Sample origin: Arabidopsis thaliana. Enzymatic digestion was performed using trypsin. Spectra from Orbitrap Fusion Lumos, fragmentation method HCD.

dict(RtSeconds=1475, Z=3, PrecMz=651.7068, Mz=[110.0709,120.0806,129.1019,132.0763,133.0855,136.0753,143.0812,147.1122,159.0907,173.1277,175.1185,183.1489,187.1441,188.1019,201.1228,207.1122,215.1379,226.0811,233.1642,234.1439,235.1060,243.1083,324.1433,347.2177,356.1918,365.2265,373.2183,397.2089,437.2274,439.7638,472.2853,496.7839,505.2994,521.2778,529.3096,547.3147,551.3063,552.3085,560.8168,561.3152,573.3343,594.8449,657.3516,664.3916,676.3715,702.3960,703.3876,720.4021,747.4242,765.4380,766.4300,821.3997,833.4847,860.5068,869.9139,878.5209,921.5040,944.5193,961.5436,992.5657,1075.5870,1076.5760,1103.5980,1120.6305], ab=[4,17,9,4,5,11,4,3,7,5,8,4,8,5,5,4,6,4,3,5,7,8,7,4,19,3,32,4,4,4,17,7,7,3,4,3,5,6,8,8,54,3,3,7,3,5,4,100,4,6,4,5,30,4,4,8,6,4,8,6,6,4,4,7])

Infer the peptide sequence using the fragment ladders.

For the precursor at m/z 651.7068 in charge state 3+, the neutral mass is 1952.099 Da.

From a start of water plus a proton (19.018), the y ions read from the C-terminal end:
y1 175.1185: +156.1007 = R
y3 373.2183: +198.0998 = possibly P + T
y4 472.2853: +99.0670 = V
y5 573.3343: +101.0490 = T
y6 720.4021: +147.0678 = F
y7 833.4847: +113.0826 = L/I
y8 961.5436: +128.0589 = Q
y9 1075.5870: +114.0434 = N
The last y ion falls 877.52 short of MH+, which corresponds to unidentified residues

The b ladder begins at 1.007 (a proton) and is read from the N-terminus:
b 365.2265: +364.2192 = unidentified residues
b 551.3063: +186.0798 = W
b 664.3916: +113.0853 = L/I
b 765.4380: +101.0464 = T
b 878.5209: +113.0829 = L/I
b 992.5657: +114.0448 = N
b 1120.6305: +128.0648 = Q

Combined: [364.2192]WLTLNQLFTV[198.0998]R. These steps give only the mass of each gap. Leu and Ile weigh the same, so both are written L.

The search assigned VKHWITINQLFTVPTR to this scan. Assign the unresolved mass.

364.2192 = VKH (calculated 364.222)
198.0998 = PT (calculated 198.100)
Its calculated mass is 1952.100 Da, and the precursor gives 1952.099.

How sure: confident
Matched peaks: {"imm. H": 110.0709, "imm. F": 120.0806, "imm. W": 159.0907, "TV-CO internal": 173.1277, "y1": 175.1185, "IT-CO internal": 187.1441, "TV internal": 201.1228, "IT internal": 215.1379, "NQ internal": 243.1083, "HW internal": 324.1433, "b3-H2O": 347.2177, "y3-NH3": 356.1918, "b3": 365.2265, "y3": 373.2183, "HWI internal": 437.2274, "b7 2+": 439.7638, "y4": 472.2853, "b8 2+": 496.7839, "b4": 551.3063, "b9 2+": 560.8168, "b9 2+ iso1": 561.3152, "y5": 573.3343, "b5": 664.3916, "y6-H2O": 702.3960, "y6": 720.4021, "b6-H2O": 747.4242, "b6": 765.4380, "y7": 833.4847, "b7-H2O": 860.5068, "b7": 878.5209, "y8-NH3": 944.5193, "y8": 961.5436, "b8": 992.5657, "y9": 1075.5870, "b9-NH3": 1103.5980, "b9": 1120.6305}